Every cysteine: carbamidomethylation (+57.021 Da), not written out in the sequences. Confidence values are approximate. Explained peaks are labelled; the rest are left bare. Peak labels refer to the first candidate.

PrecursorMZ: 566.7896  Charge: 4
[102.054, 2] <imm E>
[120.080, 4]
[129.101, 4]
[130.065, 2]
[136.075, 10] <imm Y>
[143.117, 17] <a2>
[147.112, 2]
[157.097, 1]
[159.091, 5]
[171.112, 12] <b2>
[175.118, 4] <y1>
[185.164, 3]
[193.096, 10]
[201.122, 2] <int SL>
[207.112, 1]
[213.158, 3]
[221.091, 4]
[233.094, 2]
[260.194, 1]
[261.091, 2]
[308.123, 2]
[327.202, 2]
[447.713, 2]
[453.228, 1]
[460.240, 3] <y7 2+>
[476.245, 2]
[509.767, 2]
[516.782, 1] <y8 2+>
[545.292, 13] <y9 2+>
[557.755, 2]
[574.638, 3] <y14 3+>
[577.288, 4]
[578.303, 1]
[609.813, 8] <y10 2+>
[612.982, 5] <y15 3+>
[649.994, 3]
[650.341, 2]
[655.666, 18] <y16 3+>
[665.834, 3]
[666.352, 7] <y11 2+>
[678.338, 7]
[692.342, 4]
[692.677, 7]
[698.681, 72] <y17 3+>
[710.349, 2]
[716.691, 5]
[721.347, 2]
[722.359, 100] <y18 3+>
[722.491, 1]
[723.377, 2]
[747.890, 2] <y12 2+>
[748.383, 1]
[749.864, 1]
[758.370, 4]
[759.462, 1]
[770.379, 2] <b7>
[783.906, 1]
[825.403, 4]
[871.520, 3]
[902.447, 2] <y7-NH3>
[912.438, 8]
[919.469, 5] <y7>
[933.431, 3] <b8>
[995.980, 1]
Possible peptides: {"VAEQDRAYLEGLCVESLRR": 0.99}
Modified residues: only the fixed ones
Calculated monoisotopic mass: 2263.1379 Da
Cleavages seen: 12 of 18

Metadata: Organism: Homo sapiens. Fragmentation was carried out by HCD.